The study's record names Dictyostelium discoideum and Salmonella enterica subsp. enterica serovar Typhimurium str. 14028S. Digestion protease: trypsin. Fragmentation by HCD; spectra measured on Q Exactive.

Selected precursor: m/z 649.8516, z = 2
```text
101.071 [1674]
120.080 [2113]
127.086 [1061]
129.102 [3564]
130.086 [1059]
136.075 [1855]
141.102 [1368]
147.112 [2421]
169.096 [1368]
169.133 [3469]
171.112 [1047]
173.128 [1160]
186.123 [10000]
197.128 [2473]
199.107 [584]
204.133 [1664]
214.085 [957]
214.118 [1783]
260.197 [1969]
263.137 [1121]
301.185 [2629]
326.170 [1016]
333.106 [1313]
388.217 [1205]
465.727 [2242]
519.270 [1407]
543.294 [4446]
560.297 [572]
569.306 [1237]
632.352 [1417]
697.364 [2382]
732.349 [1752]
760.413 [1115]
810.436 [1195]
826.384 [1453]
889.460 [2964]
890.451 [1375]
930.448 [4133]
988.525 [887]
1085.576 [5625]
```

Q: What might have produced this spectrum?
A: NVPVEQLGSDLK (firm)

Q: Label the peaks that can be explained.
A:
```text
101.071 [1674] imm(Q)
120.080 [2113] n/a
127.086 [1061] n/a
129.102 [3564] y1-H2O
130.086 [1059] y1-NH3
136.075 [1855] n/a
141.102 [1368] n/a
147.112 [2421] y1
169.096 [1368] n/a
169.133 [3469] int(VP-CO)
171.112 [1047] int(LG)
173.128 [1160] n/a
186.123 [10000] a2
197.128 [2473] int(VP)
199.107 [584] n/a
204.133 [1664] n/a
214.085 [957] n/a
214.118 [1783] b2
260.197 [1969] y2
263.137 [1121] n/a
301.185 [2629] n/a
326.170 [1016] int(PVE)
333.106 [1313] n/a
388.217 [1205] n/a
465.727 [2242] n/a
519.270 [1407] y5
543.294 [4446] y10++
560.297 [572] n/a
569.306 [1237] n/a
632.352 [1417] y6
697.364 [2382] n/a
732.349 [1752] n/a
760.413 [1115] y7
810.436 [1195] n/a
826.384 [1453] n/a
889.460 [2964] y8
890.451 [1375] n/a
930.448 [4133] n/a
988.525 [887] y9
1085.576 [5625] y10
```

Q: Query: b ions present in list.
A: b2.

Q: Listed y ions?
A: y1, y2, y5, y6, y7, y8, y9 and y10.